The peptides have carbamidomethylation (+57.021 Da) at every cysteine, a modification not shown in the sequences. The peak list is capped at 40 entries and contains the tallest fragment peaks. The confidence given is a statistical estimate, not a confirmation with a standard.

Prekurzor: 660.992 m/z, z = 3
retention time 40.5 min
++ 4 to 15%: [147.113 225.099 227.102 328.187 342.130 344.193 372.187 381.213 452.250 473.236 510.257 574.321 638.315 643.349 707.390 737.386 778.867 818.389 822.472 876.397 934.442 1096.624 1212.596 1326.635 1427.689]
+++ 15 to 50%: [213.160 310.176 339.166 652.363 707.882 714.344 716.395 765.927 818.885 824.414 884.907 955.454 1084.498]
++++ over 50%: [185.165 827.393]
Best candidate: IVDPETNKEMSVQEAYK [0.99]
Elemental formula: C85H137N21O31S | Monoisotopic mass: 1979.9510 Da | Matched intensity: 71% | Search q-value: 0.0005 | From protein: Desmoplakin (DSP, P15924) | Protein positions: 2468-2484 | Species: Homo sapiens | Measured neutral mass: 1979.954 Da | Termini: one end was not made by the enzyme | Stretches of unproven order: none
Peak identities:
147.11  y1
310.18  y2
381.21  y3
510.26  y4
638.32  y5
737.39  y6
824.41  y7
955.45  y8
1084.50  y9
1212.60  y10
1326.64  y11
1427.69  y12
714.34  y12++
778.87  y13++
827.39  y14++
884.91  y15++
934.44  y16++
213.16  b2
328.19  b3
818.39  y14-H2O++
818.89  y14-NH3++
876.40  y15-NH3++
185.17  a2
227.10  internal-PE
342.13  internal-DPE
344.19  internal-TNK
372.19  internal-NKE
473.24  internal-ETNK

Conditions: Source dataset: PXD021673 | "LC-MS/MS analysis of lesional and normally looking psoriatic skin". Sample organism: Homo sapiens. The sample: material: healthy skin; clinical group: healthy volunteer. Proteolytic enzyme: trypsin. The instrument in this experiment was Q Exactive; ions were fragmented by HCD.